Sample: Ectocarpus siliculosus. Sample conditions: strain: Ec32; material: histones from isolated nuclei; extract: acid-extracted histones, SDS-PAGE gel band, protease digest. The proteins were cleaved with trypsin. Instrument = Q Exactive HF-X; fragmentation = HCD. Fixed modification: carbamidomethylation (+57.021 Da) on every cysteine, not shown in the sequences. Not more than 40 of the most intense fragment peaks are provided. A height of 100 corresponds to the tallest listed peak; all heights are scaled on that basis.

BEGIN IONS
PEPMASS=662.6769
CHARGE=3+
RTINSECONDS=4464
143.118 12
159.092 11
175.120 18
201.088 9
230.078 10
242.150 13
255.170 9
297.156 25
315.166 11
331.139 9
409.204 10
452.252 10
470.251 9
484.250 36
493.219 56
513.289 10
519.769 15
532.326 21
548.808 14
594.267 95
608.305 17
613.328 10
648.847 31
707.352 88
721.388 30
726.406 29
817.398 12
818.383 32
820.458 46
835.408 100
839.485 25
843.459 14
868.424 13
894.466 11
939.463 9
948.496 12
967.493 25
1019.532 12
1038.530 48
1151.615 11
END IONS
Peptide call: LLHDELVM(ox)ALQLTGCTR [0.99]
Modifications: oxidation on M8
Chemical formula: C84H144N24O27S2
Matched intensity: 69%
Cleavages seen: 10 of 16
Protein match: Glycolate Oxidase (GOX, D8LDI6)
Residues: 359-375
Species: Ectocarpus siliculosus
Neutral mass: 1985.009 Da
Residues whose order the peaks leave open: L1-E5, G14-T16
Ions assigned:
- 835.41: y7+
- 594.27: y5+
- 707.35: y6+
- 493.22: y4+
- 1038.53: b9+
- 820.46: b7+
- 484.25: b8++
- 818.38: y7-NH3+
- 721.39: b6+
- 967.49: b8+
- 175.12: y1+
- 608.31: b5+
- 519.77: b9++
- 242.15: int. LQ
- 948.50: y8+
- 817.40: y7-H2O+
- 1019.53: y9+
- 1151.62: b10+
- 409.20: y7-H2O++